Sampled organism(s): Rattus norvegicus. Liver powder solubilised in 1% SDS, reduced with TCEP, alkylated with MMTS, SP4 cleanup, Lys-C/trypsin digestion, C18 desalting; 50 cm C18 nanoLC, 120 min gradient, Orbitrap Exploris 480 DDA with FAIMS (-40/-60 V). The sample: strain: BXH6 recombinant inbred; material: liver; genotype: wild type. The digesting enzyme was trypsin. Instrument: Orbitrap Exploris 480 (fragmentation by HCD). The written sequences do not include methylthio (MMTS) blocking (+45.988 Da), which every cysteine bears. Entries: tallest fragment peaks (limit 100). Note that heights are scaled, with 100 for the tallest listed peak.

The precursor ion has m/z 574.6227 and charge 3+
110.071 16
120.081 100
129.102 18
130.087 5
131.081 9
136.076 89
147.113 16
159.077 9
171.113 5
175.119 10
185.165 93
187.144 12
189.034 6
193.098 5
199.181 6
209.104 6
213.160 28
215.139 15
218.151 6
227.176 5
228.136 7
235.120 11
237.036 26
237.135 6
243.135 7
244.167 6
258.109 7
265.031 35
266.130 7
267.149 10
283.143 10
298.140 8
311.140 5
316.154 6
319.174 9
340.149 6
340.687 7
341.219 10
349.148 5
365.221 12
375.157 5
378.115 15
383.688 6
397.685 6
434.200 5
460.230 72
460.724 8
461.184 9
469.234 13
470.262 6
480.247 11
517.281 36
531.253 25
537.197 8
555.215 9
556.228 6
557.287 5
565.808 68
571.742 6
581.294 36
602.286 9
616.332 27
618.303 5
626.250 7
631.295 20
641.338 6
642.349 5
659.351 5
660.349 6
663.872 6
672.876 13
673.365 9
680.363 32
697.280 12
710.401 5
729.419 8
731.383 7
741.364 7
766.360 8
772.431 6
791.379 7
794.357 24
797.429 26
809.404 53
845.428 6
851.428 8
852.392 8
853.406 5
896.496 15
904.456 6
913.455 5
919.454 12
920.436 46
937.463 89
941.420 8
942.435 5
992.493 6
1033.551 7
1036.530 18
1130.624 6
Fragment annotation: y1 +R 175.12, y6 710.40, y7 +S 797.43, y8 +V 896.50, y9 +H 1033.55, y9²⁺ 517.28, y10²⁺ +P 565.81, y11²⁺ +T 616.33, y12²⁺ +I 672.88, y13²⁺ +L 729.42, b2 +DC 265.03, b3 +L 378.12, y10-NH3²⁺ 557.29, y12-H2O²⁺ 663.87, a2 237.04, immonium H 110.07
Matches:
1) DCLITPHVSHLSTPR: 0.99
Mods: only the fixed ones
Formula: C73H120N22O22S2
Error: +4.3 ppm
Matched intensity: 20%
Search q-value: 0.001
From protein: E3 SUMO-protein ligase RanBP2 (Ranbp2, A0A8I5YC36)
Location: 2321-2335
Neutral mass: 1720.846 Da
Stretches of unproven order: D1-C2, H10-P14
Looks chimeric with: LVQEVTDFAK, charge 2, m/z 575.31; its peaks: y1 147.11, b2 213.16, y2 218.15, b3 341.22, y3 365.22, b4 470.26, y4 480.25, y5 581.29, y6 680.36, y7 809.40, y8 937.46, y9 1036.53